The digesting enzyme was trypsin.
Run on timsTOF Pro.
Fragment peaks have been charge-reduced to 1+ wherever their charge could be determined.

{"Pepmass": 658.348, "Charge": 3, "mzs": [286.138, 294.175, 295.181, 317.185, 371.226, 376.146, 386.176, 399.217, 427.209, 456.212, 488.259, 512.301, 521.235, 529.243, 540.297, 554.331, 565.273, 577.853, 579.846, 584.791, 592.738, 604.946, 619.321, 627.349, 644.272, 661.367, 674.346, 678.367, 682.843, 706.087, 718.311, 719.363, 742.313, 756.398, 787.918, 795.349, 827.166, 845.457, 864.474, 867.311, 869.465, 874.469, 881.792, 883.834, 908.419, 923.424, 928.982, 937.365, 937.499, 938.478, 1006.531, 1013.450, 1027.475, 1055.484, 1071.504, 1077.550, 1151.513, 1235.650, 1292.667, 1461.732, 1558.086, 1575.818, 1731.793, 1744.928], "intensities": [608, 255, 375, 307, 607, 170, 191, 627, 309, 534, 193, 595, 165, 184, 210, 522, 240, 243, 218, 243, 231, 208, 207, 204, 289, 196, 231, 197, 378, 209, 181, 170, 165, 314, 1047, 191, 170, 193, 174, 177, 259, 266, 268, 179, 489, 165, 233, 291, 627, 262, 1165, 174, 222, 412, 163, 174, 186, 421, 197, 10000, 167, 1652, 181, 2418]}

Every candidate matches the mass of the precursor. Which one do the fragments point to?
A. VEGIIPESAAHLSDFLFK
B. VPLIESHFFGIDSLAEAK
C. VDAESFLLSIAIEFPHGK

Best fit: A

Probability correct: 99%
Peak annotations:
b3 286.14
a4 371.23
b4 399.22
b5 512.30
y4 554.33
y12-NH3 2+ 674.35
y12 2+ 682.84
y6 756.40
y14 2+ 787.92
y7 869.47
y17-NH3 2+ 928.98
y17 2+ 937.50
y8 1006.53
y11 1235.65
y13 1461.73
y16 1744.93